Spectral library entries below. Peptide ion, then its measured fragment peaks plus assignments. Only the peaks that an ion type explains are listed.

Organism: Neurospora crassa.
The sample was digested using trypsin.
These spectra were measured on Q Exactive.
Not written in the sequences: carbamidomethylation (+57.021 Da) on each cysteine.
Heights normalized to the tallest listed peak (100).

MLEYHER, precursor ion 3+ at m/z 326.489
-----
mz 733.3240 intens 18 (y5+)
mz 604.2830 intens 35 (y4+)
mz 441.2250 intens 29 (y3+)
mz 358.1600 intens 14 (y5-H2O++)
mz 304.1620 intens 21 (y2+)
mz 302.6470 intens 5 (y4++)
mz 301.1290 intens 6 (internal-YH)
mz 273.1350 intens 5 (internal-YH-CO)
mz 243.1320 intens 5 (internal-LE)
mz 221.1120 intens 29 (y3++)
mz 217.1370 intens 7 (a2+)
mz 215.1390 intens 23 (internal-LE-CO)
mz 175.1200 intens 49 (y1+)
mz 157.1090 intens 5 (y1-H2O+)
mz 136.0760 intens 44 (immonium Y)
mz 112.0870 intens 7 (immonium R-NH3)
mz 110.0720 intens 100 (immonium H)
mz 104.0540 intens 30 (immonium M)
mz 102.0560 intens 5 (immonium E)
-----
Posterior probability: 99%

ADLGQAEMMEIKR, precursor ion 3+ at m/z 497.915
-----
mz 1007.5020 intens 42 (y8+)
mz 936.4680 intens 31 (y7+)
mz 807.4230 intens 43 (y6+)
mz 676.3840 intens 43 (y5+)
mz 545.3420 intens 29 (y4+)
mz 416.2990 intens 18 (y3+)
mz 303.2140 intens 17 (y2+)
mz 257.1240 intens 12 (internal-GQA)
mz 187.0720 intens 30 (b2+)
mz 175.1200 intens 100 (y1+)
mz 169.0610 intens 23 (b2-H2O+)
mz 159.0770 intens 27 (a2+)
mz 158.0920 intens 13 (y1-NH3+)
mz 112.0880 intens 10 (immonium R-NH3)
mz 104.0530 intens 36 (immonium M)
mz 102.0560 intens 16 (immonium E)
mz 101.0720 intens 28 (immonium Q)
-----
Posterior probability: 99%